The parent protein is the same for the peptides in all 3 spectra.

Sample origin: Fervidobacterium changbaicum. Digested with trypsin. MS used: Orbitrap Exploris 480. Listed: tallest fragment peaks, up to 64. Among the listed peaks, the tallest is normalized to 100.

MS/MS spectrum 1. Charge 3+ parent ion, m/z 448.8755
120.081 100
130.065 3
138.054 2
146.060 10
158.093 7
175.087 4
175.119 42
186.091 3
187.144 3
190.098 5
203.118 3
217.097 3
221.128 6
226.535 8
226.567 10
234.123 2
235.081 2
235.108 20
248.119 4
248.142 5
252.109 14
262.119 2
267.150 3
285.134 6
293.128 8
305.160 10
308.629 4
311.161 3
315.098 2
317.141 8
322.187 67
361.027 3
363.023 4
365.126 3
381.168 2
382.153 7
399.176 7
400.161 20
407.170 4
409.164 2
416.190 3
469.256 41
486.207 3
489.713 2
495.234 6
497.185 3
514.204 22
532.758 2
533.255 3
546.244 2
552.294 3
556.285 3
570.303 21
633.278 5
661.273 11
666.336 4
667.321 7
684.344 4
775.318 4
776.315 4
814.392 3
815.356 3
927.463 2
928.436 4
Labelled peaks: {"120.081": "immonium F", "158.093": "y1-NH3", "175.119": "y1", "234.123": "internal NF-CO", "235.108": "a2", "252.109": "internal HN", "262.119": "internal NF", "285.134": "internal FH", "305.160": "y2-NH3", "322.187": "y2", "382.153": "b3-H2O", "399.176": "internal FHN", "400.161": "b3", "469.256": "y3", "486.207": "a4", "514.204": "b4", "532.758": "y8-H2O²⁺", "533.255": "y8-H2O²⁺ iso1", "546.244": "internal FHNF", "552.294": "y4-H2O", "570.303": "y4", "633.278": "a5", "661.273": "b5", "666.336": "y5-H2O", "667.321": "y5-NH3", "684.344": "y5", "775.318": "b6", "814.392": "y6-NH3", "928.436": "y7-NH3"}
Possible sequences:
- DFHNFNTFFR [99%]

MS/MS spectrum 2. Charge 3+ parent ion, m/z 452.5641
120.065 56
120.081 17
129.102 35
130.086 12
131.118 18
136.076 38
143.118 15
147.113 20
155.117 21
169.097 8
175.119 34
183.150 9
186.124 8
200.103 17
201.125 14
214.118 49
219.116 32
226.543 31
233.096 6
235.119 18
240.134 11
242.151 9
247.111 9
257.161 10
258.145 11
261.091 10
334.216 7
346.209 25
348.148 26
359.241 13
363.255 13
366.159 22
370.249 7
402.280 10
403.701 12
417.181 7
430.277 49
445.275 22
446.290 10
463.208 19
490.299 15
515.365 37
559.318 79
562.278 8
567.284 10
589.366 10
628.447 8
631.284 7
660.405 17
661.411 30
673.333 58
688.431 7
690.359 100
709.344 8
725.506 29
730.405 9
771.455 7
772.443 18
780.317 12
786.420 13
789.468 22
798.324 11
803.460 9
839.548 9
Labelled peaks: {"129.102": "y1-H2O", "130.086": "y1-NH3", "136.076": "immonium Y", "147.113": "y1", "235.119": "b2", "257.161": "y2-H2O", "258.145": "y2-NH3", "346.209": "y3", "348.148": "b3-H2O", "366.159": "b3", "445.275": "y4", "463.208": "b4", "730.405": "y7", "780.317": "b7-H2O", "798.324": "b7"}
Possible sequences:
- HPMPYGDLVAQK [99%]
Looks chimeric with: M[Oxidation]VAAGANPILVKR, 3+, precursor 452.60. Ions: y1 175.119, b2 247.111, y3 402.280, y4 515.365, y5 628.447, b7 631.284, y6 725.506, y7 839.548

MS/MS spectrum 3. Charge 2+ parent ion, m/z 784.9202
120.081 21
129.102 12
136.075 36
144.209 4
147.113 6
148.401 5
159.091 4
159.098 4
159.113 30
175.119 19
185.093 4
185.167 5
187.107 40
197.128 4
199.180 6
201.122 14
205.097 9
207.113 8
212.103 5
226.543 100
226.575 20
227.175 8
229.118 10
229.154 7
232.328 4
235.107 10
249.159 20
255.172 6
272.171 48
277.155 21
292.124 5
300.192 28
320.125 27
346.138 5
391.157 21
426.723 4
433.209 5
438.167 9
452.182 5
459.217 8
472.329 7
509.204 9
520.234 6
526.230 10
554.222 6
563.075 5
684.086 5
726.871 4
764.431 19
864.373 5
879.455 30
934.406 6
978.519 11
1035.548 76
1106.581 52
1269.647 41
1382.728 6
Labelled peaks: {"136.075": "immonium Y", "159.113": "a2", "175.119": "y1", "187.107": "b2", "199.180": "internal IL-CO", "207.113": "internal YA-CO", "227.175": "internal IL", "235.107": "internal YA", "249.159": "internal IY-CO", "277.155": "internal IY", "300.192": "b3", "764.431": "y6", "879.455": "y7", "978.519": "y8", "1035.548": "y9", "1106.581": "y10", "1269.647": "y11", "1382.728": "y12"}
Possible sequences:
- SVIYAGVDYEAILR [99%]

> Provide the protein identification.
GTPase (CBS1_02390, A0ABX5QQP5).

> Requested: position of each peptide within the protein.
DFHNFNTFFR (17-26), HPMPYGDLVAQK (159-170), SVIYAGVDYEAILR (201-214).

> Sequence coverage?
8%, that is 36 of 447 residues.